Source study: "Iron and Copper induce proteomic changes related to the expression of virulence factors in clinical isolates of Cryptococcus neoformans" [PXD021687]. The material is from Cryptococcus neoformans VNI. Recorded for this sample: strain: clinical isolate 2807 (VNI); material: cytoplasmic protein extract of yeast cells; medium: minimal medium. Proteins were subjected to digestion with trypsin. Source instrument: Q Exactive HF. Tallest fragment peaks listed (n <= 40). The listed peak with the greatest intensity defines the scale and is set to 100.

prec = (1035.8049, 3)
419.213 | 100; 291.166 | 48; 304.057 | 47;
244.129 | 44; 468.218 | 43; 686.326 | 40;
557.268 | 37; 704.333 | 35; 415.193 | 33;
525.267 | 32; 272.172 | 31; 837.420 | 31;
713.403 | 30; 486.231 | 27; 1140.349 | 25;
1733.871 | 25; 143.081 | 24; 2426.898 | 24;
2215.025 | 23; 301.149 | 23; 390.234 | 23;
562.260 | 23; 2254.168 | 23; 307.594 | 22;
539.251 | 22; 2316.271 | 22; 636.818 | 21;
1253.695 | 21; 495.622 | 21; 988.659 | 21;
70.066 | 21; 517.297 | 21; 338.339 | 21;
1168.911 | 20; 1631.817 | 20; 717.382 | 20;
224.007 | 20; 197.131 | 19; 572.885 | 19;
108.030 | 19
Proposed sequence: AATGGQAFPQAVFDHWEEMNSNPTEVGSK
Conf.: strong
Not ruled out: none
Chemical formula: C135H197N37O46S
Precursor neutral mass: 3104.393 Da
Interpreted peaks:
Imm-P: 70.066
b2: 143.081
b3: 244.129
y3: 291.166
b4: 301.149
y4: 390.234
b6-H2O: 468.218
b6: 486.231
b7-H2O: 539.251
b7: 557.268
b8-H2O: 686.326
b8: 704.333
y7: 717.382